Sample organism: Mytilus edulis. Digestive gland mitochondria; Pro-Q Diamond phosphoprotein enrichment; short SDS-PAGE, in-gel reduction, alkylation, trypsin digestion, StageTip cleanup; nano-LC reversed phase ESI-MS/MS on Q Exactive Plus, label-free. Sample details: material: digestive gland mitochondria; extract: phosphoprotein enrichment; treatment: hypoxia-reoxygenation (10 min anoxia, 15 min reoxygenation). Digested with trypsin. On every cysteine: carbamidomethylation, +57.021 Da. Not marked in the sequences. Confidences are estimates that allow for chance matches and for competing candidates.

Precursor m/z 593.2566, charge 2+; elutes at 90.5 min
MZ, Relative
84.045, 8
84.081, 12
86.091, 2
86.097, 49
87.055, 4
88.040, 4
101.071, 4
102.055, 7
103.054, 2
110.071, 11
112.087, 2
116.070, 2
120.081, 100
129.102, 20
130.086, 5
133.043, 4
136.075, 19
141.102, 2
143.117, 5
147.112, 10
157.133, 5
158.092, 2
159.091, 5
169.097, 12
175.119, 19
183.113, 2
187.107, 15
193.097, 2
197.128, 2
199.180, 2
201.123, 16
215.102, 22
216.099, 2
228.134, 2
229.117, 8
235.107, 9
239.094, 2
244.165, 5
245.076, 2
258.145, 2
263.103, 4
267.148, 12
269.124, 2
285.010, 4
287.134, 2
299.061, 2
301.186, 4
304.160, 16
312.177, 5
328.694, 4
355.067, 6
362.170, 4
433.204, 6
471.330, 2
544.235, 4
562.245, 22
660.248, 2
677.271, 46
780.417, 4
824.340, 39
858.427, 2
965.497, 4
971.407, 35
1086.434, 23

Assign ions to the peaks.
175.119 [y(1)]; 304.160 [y(2)]; 433.204 [y(3)]; 562.245 [y(4)]; 677.271 [y(5)]; 824.340 [y(6)]; 971.407 [y(7)]; 1086.434 [y(8)]; 215.102 [b(2)]; 362.170 [b(3)]; 158.092 [y(1)-NH3]; 287.134 [y(2)-NH3]; 544.235 [y(4)-H2O]; 660.248 [y(5)-NH3]; 187.107 [a(2)]; 235.107 [DF-CO internal]; 245.076 [DE internal]; 263.103 [DF internal]; 84.045 [immonium E-H2O]; 88.040 [immonium D]; 102.055 [immonium E]; 112.087 [immonium R-NH3]; 120.081 [immonium F]

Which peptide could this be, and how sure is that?
VDFFDEEER, 99%

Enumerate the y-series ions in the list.
y1, y2, y3, y4, y5, y6, y7 and y8.

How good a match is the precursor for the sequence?
The computed m/z is 593.2566; the error is therefore +0.1 ppm.

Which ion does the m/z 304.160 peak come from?
At m/z 304.160 the ion is y(2), which denotes the last 2 residues (ER), charge 1+.